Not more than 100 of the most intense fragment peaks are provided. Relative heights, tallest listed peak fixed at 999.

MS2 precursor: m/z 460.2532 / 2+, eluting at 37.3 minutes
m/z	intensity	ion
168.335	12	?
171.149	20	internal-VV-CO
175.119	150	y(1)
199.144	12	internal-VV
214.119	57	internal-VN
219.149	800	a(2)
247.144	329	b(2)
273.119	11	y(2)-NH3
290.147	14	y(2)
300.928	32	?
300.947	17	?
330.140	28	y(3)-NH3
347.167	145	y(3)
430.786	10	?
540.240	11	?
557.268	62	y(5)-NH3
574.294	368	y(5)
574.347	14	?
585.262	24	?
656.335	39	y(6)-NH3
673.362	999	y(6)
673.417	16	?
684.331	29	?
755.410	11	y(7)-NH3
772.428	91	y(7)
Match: FVVNLGDR
Confidence: 99%
PTMs: none
Elemental formula: C41H66N12O12
Theoretical neutral mass: 918.4923 Da
Precursor error: -0.5 ppm
Intensity explained: 95%
Neutral mass: 918.492 Da
Order taken from the database: N4-L5

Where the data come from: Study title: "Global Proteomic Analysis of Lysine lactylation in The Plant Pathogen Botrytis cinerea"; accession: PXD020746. The sample: organism: Botrytis cinerea; strain: B05.10; material: mycelium; genotype: wild type; medium: YEPD; extract: anti-lactyllysine enriched tryptic peptides. The protease here was trypsin. How were the spectra acquired? On Q Exactive HF, using HCD.